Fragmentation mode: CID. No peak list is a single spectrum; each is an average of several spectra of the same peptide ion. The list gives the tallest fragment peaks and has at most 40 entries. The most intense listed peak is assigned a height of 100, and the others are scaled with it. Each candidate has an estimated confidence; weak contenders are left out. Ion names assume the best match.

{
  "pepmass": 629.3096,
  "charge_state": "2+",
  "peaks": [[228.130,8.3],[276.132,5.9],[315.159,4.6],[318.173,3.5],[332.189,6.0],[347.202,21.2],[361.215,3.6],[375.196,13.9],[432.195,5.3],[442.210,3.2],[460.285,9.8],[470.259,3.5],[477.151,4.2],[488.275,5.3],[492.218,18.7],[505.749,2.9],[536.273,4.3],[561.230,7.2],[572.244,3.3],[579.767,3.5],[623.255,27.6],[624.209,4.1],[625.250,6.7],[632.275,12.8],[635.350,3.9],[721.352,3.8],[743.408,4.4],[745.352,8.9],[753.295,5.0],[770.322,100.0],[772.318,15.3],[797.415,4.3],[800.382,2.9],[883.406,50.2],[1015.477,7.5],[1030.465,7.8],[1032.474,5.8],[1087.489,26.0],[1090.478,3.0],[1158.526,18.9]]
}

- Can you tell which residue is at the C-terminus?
  Lysine [K].

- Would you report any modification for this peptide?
  Yes. Modification(s): carbamidomethylation on C8.

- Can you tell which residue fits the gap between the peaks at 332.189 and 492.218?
  Difference 160.029, in line with cysteine (C) with carbamidomethylation (residue mass 160.031).

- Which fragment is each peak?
  - b3, 228.13
- int. AGF, 276.13
- y3-NH3, 315.16
- int. GFI, 318.17
- y3, 332.19
- a4, 347.20
- b4, 375.20
- y7(2+), 442.21
- a5, 460.29
- b5-H2O, 470.26
- int. MC[+57.0215]NA, 477.15
- b5, 488.28
- y4, 492.22
- y10(2+), 579.77
- y5, 623.26
- b6, 635.35
- y6-NH3, 753.30
- y6, 770.32
- y7, 883.41
- y8, 1030.47
- y9, 1087.49
- y10, 1158.53

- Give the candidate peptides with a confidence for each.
  * VAGFIFMC[+57.0215]NAK | 0.99

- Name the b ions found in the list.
  b3, b4, b5 and b6.

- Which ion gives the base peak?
  The peak at m/z 770.322 belongs to y6, i.e. the last 6 residues (FMCNAK), charge 1+.